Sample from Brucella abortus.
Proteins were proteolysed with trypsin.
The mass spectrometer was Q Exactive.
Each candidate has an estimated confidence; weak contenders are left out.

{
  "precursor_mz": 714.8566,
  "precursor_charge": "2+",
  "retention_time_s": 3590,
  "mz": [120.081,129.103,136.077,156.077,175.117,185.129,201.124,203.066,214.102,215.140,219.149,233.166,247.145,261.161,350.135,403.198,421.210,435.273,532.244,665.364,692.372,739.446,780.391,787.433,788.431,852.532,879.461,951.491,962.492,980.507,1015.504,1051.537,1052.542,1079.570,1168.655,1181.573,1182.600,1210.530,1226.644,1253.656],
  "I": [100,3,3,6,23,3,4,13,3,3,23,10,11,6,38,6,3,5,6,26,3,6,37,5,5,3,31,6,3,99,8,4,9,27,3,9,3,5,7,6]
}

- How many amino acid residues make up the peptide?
  Number of residues: 12.

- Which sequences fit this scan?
  SDFVTVDTEFIR
Probability correct: 99%

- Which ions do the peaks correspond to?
  120.081 [imm F] | 175.117 [y1] | 201.124 [internal-VT] | 203.066 [b2] | 219.149 [internal-FV-CO] | 233.166 [internal-FI-CO] | 247.145 [internal-FV] | 261.161 [internal-FI] | 350.135 [b3] | 435.273 [y3] | 532.244 [b5-H2O] | 665.364 [y5] | 780.391 [y6] | 879.461 [y7] | 962.492 [y8-H2O] | 980.507 [y8] | 1079.570 [y9] | 1226.644 [y10]

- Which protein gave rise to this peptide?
  Ribonuclease D (rnd, Q57DZ9), residues 20 to 31.

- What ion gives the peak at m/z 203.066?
  The peak at m/z 203.066 is the ion b2, which here means the first 2 residues (SD), charge 1+.

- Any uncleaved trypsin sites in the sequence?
  Zero.

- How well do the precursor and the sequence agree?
  We calculate m/z 714.8539, so the error is +3.8 ppm.